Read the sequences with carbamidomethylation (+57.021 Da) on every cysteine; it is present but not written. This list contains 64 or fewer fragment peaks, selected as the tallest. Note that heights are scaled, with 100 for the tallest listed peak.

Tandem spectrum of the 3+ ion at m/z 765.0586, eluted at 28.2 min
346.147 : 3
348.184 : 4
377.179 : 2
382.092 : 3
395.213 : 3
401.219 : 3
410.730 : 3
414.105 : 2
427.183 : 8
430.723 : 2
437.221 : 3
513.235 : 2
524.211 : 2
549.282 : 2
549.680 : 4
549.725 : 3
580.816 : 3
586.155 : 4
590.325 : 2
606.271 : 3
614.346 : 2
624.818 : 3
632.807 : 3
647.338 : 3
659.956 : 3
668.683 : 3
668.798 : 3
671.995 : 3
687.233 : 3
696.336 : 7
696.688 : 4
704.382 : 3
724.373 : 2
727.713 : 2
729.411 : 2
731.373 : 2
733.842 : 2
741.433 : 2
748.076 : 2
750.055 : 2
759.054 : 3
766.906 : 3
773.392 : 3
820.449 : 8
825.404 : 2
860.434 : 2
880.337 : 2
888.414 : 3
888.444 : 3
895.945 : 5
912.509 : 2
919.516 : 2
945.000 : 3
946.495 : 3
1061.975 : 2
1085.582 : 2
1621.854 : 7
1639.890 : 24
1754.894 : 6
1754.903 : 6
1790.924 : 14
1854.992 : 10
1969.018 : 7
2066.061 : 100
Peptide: INPDVDPQVHPYVATGNKNSK (confidence 90%)
Modifications: none
Chemical formula: C100H157N29O33
Calculated mass: 2292.1499 Da
Precursor mass error: +1.8 ppm
Intensity explained: 42%
Backbone bonds with an ion: 6 of 20
Measured neutral mass: 2292.154 Da
Order taken from the database: I1-N2, P3-V5, D6-A14, N17-K18, N19-K21
Peak assignments: y3+ at 348.184; y8-H2O++ at 401.219; int PDVD at 427.183; b10-H2O++ at 549.282; y11-H2O++ at 580.816; y5+ at 590.325; y6+ at 647.338; y7-NH3+ at 731.373; parent-H2O+++ at 759.054; b14++ at 773.392; y15-H2O+ at 1621.854; y16+ at 1754.894; y19+ at 2066.061

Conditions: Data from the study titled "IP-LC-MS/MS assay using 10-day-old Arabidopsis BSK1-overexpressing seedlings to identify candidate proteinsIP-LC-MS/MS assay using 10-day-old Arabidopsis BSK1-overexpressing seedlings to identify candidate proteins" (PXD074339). Sample from Arabidopsis thaliana. Sample conditions: material: seedlings; time: 10 days; extract: anti-GFP immunoprecipitation. The proteins had been digested by trypsin. Fragmentation: CID; instrument: timsTOF Pro.